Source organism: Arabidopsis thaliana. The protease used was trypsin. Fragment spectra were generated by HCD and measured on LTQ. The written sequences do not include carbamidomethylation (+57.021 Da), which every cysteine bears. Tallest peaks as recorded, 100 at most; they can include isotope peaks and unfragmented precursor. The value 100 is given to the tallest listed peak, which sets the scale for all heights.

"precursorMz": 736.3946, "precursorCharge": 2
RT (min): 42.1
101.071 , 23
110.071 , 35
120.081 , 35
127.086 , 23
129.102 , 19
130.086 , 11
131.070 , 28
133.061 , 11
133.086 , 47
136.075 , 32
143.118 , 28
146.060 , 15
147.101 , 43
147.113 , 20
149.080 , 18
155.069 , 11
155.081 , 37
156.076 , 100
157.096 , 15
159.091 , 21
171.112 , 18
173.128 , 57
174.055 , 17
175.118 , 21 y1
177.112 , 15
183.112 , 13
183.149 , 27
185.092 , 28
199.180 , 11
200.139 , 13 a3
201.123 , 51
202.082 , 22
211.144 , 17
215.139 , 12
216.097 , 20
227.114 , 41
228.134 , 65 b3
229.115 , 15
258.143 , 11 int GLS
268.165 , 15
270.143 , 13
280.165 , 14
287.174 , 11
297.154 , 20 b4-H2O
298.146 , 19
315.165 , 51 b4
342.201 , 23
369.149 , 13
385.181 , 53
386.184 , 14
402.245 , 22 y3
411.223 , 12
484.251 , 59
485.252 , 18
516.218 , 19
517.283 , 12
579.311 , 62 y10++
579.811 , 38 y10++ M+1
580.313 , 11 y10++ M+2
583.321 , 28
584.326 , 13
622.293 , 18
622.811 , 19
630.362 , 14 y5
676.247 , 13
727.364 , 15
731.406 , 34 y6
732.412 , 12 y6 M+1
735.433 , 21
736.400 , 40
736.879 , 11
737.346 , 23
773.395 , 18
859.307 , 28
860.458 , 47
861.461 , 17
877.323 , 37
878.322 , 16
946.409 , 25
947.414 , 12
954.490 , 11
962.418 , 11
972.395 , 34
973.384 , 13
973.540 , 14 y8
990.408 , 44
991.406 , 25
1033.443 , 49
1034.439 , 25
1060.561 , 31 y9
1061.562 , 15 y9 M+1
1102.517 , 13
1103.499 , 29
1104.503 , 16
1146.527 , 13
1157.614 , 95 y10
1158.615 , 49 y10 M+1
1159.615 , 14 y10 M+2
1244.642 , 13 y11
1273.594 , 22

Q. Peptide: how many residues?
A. The peptide has 14 residues.

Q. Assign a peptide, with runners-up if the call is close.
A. GGLSPSIETLDNIR
Confidence in the match: 0.99
Competing matches: nothing close

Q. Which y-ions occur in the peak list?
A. y1, y3, y5, y6, y8, y9, y10 and y11.